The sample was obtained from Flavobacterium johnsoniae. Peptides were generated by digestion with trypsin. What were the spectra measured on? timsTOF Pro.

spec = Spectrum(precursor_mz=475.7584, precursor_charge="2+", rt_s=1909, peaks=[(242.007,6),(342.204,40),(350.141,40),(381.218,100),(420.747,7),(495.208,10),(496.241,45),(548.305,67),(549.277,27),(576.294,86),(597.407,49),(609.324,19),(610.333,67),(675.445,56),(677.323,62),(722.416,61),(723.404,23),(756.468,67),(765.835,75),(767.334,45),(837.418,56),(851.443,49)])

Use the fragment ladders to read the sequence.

Precursor at m/z 475.7584 and 2+, hence neutral mass 949.502 Da.

y series, reading in from the C-terminus, initial value water plus a proton (19.018):
y? 381.218: +362.200 = unidentified residues
y? 496.241: +115.023 = D
y? 609.324: +113.083 = L/I
y? 722.416: +113.092 = L/I
y? 851.443: +129.027 = E
Gap between the last y ion and the whole peptide (MH+): 99.07 = V

Result: VELLD<362.200>, incomplete where a mass is shown. L stands for leucine or isoleucine, which have the same mass.

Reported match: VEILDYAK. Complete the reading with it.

YAK accounts for the 362.200 gap (calc. 362.195).
Total: 949.512 Da calculated, 949.502 Da from the precursor.

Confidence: probable, 90%
Labelled peaks:
342.204  b3
381.218  y3
496.241  y4
609.324  y5
722.416  y6
851.443  y7